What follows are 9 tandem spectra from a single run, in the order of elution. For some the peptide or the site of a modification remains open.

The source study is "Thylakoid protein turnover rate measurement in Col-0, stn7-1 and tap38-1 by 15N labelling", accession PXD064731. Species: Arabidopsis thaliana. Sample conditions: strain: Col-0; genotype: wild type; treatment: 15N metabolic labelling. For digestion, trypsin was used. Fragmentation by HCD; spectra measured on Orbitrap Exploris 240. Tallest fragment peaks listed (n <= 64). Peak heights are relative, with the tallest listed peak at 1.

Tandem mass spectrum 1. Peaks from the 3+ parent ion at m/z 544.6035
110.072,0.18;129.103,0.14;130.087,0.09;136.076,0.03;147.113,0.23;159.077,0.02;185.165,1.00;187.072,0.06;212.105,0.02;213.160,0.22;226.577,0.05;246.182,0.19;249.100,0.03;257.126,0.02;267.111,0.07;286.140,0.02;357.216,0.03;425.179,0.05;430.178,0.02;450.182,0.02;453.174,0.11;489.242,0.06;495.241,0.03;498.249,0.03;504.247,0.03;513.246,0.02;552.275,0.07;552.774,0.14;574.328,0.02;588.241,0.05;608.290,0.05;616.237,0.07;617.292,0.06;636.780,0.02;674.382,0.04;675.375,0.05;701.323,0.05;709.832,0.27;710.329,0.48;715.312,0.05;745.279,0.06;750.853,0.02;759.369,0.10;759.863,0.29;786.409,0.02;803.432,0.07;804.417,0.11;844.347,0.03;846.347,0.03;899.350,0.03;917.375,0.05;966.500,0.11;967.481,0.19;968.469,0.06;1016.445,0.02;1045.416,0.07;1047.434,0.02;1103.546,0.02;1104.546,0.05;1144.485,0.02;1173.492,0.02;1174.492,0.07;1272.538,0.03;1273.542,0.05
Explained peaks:
147.113	y1
246.182	y2
574.328	y5
675.375	y6
804.417	y7
967.481	y8
1104.546	y9
552.774	y9++
617.292	y10++
710.329	y12++
759.863	y13++
213.160	b2
129.103	y1-H2O
130.087	y1-NH3
357.216	y3-H2O
786.409	y7-H2O
608.290	y10-H2O++
701.323	y12-H2O++
750.853	y13-H2O++
185.165	a2
159.077	GE-CO internal
187.072	GE internal
249.100	EH-H2O internal
267.111	EH internal
286.140	VGE internal
430.178	EHY internal
453.174	GEEH internal
110.072	imm(H)
136.076	imm(Y)
Interpretation: IVGEEHYETAQQ[+0.9840]VK
Estimated confidence: uncertain, 50%
Other possibilities: IVGEEHYETAQ[+0.9840]QVK, uncertain, 45%
The peaks do not settle the modification site.

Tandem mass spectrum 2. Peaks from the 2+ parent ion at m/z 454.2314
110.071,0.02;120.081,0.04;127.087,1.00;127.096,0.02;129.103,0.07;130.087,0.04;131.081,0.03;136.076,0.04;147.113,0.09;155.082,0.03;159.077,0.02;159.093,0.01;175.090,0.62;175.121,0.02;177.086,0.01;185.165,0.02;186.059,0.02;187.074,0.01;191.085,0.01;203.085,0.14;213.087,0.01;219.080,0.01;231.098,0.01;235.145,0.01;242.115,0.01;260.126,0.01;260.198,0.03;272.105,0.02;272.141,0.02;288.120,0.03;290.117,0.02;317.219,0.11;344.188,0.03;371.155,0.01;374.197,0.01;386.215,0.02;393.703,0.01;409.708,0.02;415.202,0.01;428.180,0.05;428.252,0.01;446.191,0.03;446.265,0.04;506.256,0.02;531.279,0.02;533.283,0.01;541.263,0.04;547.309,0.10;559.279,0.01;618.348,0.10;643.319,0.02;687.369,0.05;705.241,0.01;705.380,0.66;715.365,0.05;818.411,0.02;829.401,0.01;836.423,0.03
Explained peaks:
147.113	y1
260.198	y2
317.219	y3
446.265	y4
547.309	y5
618.348	y6
705.380	y7
836.423	y8
203.085	b2
290.117	b3
129.103	y1-H2O
130.087	y1-NH3
428.252	y4-H2O
687.369	y7-H2O
344.188	y7-H2O++
818.411	y8-H2O
409.708	y8-H2O++
272.105	b3-H2O
175.090	a2
131.081	SA-CO internal
159.077	SA internal
187.074	EG internal
191.085	MS-CO internal
213.087	TE-H2O internal
219.080	MS internal
231.098	TE internal
242.115	SAT-H2O internal
260.126	SAT internal
288.120	TEG internal
Interpretation: AMSATEGLK
Estimated confidence: secure, 99%
Formula: C37H66N10O14S; Explained intensity: 60%; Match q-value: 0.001; Peptide ends: one end was not made by the enzyme

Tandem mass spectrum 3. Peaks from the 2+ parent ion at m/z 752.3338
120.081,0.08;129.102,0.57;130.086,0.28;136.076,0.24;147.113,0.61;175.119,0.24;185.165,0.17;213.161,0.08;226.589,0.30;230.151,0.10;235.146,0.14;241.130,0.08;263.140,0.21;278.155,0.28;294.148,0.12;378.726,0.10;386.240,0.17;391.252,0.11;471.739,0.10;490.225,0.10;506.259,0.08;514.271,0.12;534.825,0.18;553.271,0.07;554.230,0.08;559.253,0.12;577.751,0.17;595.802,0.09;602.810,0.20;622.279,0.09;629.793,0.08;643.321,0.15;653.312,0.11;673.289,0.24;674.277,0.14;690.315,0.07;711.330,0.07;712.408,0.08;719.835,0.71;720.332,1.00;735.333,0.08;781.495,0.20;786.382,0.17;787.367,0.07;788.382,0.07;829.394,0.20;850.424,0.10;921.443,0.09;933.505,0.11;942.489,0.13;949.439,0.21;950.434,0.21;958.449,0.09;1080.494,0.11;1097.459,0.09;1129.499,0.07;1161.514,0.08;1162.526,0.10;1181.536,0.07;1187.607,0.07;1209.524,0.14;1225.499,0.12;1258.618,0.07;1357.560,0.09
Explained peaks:
147.113	y1
278.155	y2
554.230	y4
559.253	b5
674.277	b6
787.367	b7
950.434	b8
1097.459	b9
1357.560	b11
129.102	y1-H2O
130.086	y1-NH3
241.130	b2-NH3
720.332	p-CH4SO++
136.076	imm(Y)
Interpretation: TREGN[+0.9840]DLYM[+15.9949]EMK
Estimated confidence: probable, 95%
Formula: C61H98N16O24S2; Explained intensity: 36%; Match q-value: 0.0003

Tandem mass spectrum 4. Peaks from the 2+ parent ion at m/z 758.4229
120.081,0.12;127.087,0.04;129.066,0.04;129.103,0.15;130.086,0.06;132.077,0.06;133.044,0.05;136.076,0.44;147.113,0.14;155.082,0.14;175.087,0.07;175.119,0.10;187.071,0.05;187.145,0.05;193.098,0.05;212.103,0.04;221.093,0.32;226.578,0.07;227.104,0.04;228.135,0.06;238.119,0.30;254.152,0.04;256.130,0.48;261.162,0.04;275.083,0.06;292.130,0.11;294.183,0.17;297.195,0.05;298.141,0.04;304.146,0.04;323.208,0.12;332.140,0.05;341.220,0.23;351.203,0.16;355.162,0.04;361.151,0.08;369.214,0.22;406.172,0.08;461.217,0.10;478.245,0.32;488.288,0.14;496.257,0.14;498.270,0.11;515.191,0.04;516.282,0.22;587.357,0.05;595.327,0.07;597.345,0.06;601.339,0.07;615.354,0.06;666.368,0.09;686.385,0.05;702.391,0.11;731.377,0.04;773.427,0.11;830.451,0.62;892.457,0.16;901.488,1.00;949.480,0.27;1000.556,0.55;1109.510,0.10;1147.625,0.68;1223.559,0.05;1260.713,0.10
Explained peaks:
175.119	y1
601.339	y6
702.391	y7
773.427	y8
830.451	y9
901.488	y10
1000.556	y11
1147.625	y12
1260.713	y13
155.082	b2
256.130	b3
369.214	b4
516.282	b5
615.354	b6
686.385	b7
238.119	b3-H2O
351.203	b4-H2O
498.270	b5-H2O
597.345	b6-H2O
127.087	a2
228.135	a3
341.220	a4
488.288	a5
587.357	a6
129.066	AG internal
261.162	IF internal
120.081	imm(F)
Interpretation: PGTIFVAGATGQAGIR
Estimated confidence: secure, 99%
Formula: C67H110N20O20; Explained intensity: 60%; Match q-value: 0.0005; Peptide ends: one end was not made by the enzyme

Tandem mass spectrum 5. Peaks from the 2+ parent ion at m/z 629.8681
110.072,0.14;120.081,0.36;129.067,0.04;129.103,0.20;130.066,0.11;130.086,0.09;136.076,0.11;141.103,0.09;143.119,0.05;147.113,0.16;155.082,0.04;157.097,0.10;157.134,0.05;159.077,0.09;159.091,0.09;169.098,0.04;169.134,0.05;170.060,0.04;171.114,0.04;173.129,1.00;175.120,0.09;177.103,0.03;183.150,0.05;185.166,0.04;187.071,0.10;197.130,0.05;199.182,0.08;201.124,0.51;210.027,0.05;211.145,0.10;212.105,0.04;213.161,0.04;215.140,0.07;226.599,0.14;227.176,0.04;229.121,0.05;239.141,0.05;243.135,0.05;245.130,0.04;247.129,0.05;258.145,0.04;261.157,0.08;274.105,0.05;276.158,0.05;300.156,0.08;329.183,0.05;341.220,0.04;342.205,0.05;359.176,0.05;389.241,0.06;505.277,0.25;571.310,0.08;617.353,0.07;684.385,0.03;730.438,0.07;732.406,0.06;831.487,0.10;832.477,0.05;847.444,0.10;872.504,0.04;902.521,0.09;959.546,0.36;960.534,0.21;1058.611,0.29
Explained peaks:
147.113	y1
276.158	y2
389.241	y3
617.353	y5
730.438	y6
831.487	y7
902.521	y8
959.546	y9
1058.611	y10
201.124	b2
129.103	y1-H2O
130.086	y1-NH3
258.145	y2-H2O
173.129	a2
129.067	GA internal
157.097	VG internal
185.166	IV-CO internal
197.130	TL-H2O internal
213.161	IV internal
215.140	TL internal
229.121	EV internal
243.135	LE internal
329.183	VGAT internal
341.220	IVGA internal
342.205	LEV internal
Interpretation: SIVGATLEVIQ[+0.9840]K
Estimated confidence: secure, 99%
Formula: C56H99N13O19; Explained intensity: 53%; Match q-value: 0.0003

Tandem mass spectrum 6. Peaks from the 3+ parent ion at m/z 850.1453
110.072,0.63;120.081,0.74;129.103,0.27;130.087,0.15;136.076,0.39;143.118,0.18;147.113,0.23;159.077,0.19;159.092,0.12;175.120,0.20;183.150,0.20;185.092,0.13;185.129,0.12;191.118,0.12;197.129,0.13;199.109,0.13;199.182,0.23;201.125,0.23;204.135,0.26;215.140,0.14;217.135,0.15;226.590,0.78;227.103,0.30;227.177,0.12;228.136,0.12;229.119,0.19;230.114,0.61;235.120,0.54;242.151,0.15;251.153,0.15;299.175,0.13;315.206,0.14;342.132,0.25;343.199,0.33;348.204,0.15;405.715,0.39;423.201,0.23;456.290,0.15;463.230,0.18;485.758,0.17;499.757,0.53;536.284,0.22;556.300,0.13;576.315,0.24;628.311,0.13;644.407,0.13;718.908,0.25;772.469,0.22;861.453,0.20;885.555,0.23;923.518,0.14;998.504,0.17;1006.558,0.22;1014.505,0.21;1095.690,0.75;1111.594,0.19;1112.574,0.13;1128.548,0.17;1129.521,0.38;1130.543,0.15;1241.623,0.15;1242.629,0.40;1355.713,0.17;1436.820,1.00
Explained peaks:
175.120	y1
644.407	y6
772.469	y7
885.555	y8
1095.690	y10
1436.820	y13
718.908	y13++
1006.558	y18++
423.201	b4
536.284	b5
861.453	b8
998.504	b9
499.757	b9++
1111.594	b10
556.300	b10++
342.132	PED internal
348.204	PHI internal
463.230	PEVH internal
576.315	PEVHI internal
110.072	imm(H)
Interpretation: STPHIPEVHIPEDPILQLVSGLR via the M+1 peak
Estimated confidence: probable, 90%
Formula: C115H187N31O34; Explained intensity: 37%; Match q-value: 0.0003

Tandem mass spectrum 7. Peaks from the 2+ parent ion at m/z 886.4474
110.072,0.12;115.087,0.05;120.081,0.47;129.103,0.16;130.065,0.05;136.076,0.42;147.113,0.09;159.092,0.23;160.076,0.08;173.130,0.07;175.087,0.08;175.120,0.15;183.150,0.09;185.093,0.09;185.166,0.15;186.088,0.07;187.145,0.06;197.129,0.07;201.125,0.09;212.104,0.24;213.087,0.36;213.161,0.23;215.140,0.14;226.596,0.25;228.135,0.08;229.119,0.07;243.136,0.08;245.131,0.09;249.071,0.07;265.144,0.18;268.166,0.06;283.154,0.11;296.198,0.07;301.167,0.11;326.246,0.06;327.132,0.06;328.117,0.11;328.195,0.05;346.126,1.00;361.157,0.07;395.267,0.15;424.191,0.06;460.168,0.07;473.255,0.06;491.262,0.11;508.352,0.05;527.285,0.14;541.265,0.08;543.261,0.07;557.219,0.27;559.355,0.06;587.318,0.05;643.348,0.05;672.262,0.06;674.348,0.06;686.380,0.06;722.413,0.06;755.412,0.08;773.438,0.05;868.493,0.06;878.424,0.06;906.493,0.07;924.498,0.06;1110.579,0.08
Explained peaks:
249.071	y2
346.126	y3
460.168	y4
557.219	y5
213.161	b2
326.246	b3
686.380	b6
328.117	y3-H2O
395.267	b4-H2O
508.352	b5-H2O
755.412	b7-H2O
868.493	b8-H2O
185.166	a2
327.132	DPN internal
361.157	SIC[+57.0215] internal
Interpretation: VLLSIC[+57.0215]SLLTDPNPDD
Estimated confidence: probable, 90%
Formula: C76H126N18O28S; Explained intensity: 31%; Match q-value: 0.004; Peptide ends: one end was not made by the enzyme

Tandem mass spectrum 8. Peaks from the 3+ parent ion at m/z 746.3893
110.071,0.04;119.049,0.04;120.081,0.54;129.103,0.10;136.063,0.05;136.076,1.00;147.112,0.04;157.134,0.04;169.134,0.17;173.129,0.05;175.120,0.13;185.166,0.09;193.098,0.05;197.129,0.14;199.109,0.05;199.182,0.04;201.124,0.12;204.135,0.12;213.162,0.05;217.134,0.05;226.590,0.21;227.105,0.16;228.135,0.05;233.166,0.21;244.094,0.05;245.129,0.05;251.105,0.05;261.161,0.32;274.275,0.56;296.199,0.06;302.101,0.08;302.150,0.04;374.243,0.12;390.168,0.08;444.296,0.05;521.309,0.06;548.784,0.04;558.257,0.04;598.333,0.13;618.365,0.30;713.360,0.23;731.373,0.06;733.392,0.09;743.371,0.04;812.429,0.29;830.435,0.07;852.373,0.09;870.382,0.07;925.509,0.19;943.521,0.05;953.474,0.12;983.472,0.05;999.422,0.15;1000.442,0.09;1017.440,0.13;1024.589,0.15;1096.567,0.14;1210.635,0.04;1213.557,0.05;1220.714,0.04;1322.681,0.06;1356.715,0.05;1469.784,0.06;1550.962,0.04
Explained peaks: -
Interpretation: no confident match

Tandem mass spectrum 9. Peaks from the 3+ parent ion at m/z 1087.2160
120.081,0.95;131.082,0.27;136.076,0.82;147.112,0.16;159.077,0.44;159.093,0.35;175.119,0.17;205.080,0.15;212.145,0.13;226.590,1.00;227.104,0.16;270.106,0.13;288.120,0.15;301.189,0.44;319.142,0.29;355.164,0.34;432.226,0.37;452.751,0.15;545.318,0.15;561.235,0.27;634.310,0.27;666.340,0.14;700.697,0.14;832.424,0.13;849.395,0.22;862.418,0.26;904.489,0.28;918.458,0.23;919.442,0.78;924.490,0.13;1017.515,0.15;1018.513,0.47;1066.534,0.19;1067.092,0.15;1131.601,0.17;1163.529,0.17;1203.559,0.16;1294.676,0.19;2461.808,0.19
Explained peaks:
147.112	y1
634.310	y6
862.418	y8
919.442	y9
1018.513	y10
1131.601	y11
1294.676	y12
319.142	b3
432.226	b4
545.318	b5
301.189	y3-H2O
227.104	PE internal
355.164	PEQ internal
120.081	imm(F)
136.076	imm(Y)
Interpretation: GFNLILSGEFDSLPEQAFYLVGN[+0.9840]IDEATAK
Estimated confidence: probable, 85%
Other possibilities: something else, outside chance, 15%
Formula: C149H223N33O49; Explained intensity: 51%; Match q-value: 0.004